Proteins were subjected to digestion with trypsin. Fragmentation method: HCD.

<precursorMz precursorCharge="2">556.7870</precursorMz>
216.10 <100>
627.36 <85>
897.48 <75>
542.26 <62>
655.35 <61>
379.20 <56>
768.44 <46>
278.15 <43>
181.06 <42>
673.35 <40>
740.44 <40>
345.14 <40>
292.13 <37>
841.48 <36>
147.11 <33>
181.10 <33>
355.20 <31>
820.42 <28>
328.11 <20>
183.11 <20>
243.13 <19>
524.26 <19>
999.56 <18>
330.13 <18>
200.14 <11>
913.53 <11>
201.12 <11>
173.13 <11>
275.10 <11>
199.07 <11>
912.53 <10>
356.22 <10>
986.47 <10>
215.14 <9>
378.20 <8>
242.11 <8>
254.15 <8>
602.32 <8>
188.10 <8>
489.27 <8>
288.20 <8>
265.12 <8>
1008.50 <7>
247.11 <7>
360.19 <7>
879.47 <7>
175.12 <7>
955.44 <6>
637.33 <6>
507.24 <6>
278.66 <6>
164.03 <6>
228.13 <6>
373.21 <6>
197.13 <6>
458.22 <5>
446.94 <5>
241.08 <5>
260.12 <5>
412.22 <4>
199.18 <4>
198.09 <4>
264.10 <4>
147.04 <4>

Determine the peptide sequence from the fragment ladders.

The precursor's neutral mass is 1111.559 Da, given m/z 556.7870 and charge 2+.

y ladder as read from the C-terminus, with water plus a proton (19.018) as the base:
y1 147.11: +128.09 = K
y2 278.15: +131.04 = M
y3 379.20: +101.05 = T
y4 542.26: +163.06 = Y
y5 655.35: +113.09 = L/I
y6 768.44: +113.09 = L/I
y7 897.48: +129.04 = E
Whole peptide (MH+) minus the last y ion: 215.09 = possibly N + T, or Q + S

We read the b series from the N-terminus, starting from a proton (1.007):
b2 216.10: +215.09 = possibly N + T, or Q + S
b3 345.14: +129.04 = E
b4 458.22: +113.08 = L/I

Putting the steps together: (215.09 Da)ELLYTMK. This is not a full sequence. I and L are not distinguished.

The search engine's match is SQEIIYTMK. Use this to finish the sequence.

SQ accounts for the 215.09 gap (calc. 215.091).
Peptide mass: 1111.558 Da (calculated).

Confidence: confident
Identified fragments: y1 147.11 | y2 278.15 | y3 379.20 | y4 542.26 | y5 655.35 | y6 768.44 | y7 897.48 | b2 216.10 | b3 345.14 | b4 458.22 | y4-H2O 524.26 | y5-H2O 637.33 | y7-H2O 879.47 | y8-NH3 1008.50 | b2-H2O 198.09 | b2-NH3 199.07 | b3-NH3 328.11 | a2 188.10 | internal EI-CO 215.14 | internal EI 243.13 | internal YT-H2O 247.11 | internal YT 265.12 | internal EII 356.22 | internal IYT-H2O 360.19 | internal IYT 378.20